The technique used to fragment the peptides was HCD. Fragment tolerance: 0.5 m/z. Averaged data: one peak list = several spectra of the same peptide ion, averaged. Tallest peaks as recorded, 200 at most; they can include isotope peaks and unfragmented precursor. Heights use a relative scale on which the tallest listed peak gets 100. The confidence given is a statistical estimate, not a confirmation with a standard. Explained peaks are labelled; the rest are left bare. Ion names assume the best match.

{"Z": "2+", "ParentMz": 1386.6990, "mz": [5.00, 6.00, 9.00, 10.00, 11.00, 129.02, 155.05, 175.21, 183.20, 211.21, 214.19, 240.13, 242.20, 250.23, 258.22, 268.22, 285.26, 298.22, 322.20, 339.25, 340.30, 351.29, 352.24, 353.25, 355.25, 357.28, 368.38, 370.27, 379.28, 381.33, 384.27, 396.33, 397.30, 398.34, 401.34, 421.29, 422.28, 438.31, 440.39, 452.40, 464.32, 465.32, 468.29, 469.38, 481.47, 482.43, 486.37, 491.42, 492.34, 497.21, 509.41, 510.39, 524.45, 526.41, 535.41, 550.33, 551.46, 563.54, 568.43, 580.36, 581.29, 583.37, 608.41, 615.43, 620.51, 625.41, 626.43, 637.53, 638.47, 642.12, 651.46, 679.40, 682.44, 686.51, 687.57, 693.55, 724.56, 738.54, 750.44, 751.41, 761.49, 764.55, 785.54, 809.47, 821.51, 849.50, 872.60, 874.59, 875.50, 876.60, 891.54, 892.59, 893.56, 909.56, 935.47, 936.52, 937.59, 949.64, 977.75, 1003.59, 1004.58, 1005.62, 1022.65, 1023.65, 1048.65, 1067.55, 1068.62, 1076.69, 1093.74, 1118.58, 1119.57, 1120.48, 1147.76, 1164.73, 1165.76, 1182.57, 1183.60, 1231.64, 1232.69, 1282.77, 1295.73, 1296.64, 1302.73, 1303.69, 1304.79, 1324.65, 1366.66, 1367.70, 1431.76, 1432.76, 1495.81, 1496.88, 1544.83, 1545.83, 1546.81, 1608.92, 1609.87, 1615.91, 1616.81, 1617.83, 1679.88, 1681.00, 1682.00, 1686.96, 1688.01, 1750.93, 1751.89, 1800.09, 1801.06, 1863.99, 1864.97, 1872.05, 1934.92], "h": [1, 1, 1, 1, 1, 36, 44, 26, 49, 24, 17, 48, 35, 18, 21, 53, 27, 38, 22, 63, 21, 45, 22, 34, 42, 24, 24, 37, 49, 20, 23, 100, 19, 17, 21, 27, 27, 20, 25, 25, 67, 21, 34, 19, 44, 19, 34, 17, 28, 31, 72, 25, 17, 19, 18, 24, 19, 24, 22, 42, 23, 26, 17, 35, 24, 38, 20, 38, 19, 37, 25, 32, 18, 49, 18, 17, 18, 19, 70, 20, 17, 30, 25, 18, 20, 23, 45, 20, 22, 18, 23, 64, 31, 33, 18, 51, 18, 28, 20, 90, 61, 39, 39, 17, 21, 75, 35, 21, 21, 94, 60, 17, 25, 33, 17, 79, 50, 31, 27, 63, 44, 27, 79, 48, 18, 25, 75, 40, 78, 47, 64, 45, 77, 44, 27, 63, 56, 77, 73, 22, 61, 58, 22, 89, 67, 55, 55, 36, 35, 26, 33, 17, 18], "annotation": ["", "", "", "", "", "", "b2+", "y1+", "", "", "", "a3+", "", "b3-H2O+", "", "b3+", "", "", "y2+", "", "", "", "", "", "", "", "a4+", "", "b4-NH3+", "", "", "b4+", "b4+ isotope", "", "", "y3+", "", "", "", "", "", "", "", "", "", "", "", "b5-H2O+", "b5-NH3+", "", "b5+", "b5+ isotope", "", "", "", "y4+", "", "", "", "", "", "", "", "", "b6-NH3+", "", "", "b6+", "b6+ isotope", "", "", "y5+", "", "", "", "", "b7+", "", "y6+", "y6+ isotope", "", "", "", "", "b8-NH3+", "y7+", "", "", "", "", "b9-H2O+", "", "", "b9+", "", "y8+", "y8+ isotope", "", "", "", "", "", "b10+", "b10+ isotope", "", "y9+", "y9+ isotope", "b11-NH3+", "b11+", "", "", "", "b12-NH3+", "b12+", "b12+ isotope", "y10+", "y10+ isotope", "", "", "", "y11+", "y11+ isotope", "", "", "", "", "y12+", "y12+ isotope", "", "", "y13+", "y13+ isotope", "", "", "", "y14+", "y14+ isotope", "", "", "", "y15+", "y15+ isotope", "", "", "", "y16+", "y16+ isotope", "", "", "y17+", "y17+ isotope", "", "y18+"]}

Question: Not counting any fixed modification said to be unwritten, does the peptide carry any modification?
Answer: Yes, the peptide carries oxidation on M25.

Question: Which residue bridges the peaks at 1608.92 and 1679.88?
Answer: They sit 70.96 apart, and that matches alanine (A) (residue mass 71.04).

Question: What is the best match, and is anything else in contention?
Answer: {"GPIQIQSNALAALEAIDMSVAEEVM[+15.9949]R": 0.99}

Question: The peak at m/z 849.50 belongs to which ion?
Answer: You are looking at y7+ at m/z 849.50, which corresponds to the last 7 residues (VAEEVMR), charge 1+.

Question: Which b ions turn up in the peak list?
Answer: b2, b3, b4, b5, b6, b7, b9, b10, b11 and b12.

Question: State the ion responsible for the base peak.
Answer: m/z 396.33 represents b4+, namely the first 4 residues (GPIQ), charge 1+.

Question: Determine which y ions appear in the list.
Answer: y1, y2, y3, y4, y5, y6, y7, y8, y9, y10, y11, y12, y13, y14, y15, y16, y17 and y18.